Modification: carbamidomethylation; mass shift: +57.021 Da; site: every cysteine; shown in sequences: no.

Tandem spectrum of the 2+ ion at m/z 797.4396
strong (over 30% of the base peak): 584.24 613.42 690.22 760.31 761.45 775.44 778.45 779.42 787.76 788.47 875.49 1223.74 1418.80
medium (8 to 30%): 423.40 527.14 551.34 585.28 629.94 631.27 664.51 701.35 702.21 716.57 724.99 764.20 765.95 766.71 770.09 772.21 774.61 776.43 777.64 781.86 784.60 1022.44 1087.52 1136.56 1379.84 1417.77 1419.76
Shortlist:
1. TIGVSNFNPLQIER[Label:13C(6)]	near certain
Modified residues: a heavy SILAC label on R14
Formula: C64[13C]6H114N20O22
Calculated mass: 1592.8618 Da
Explained intensity: 38%
Bonds covered: 9 of 13
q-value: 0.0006
Protein: Aldo-keto reductase family 1 member B1 (Akr1b1, P45376)
Position in protein: 156-169
Organism: Mus musculus
Matched peaks: y(3) = 423.40, y(4) = 551.34, y(5) = 664.51, y(12)++ = 690.22, b(7)-H2O = 701.35, b(7)-NH3 = 702.21, y(6) = 761.45, precursor-H2O++ = 788.47, y(7) = 875.49, y(8) = 1022.44, y(9) = 1136.56, y(10) = 1223.74, y(12) = 1379.84

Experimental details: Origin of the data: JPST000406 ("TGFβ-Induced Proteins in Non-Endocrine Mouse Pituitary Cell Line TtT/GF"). Species sampled: Mus musculus. The peptides come from proteins digested with trypsin. Tandem mass spectra were obtained on LTQ Orbitrap. The fragment scans are low resolution (about ±0.5 m/z).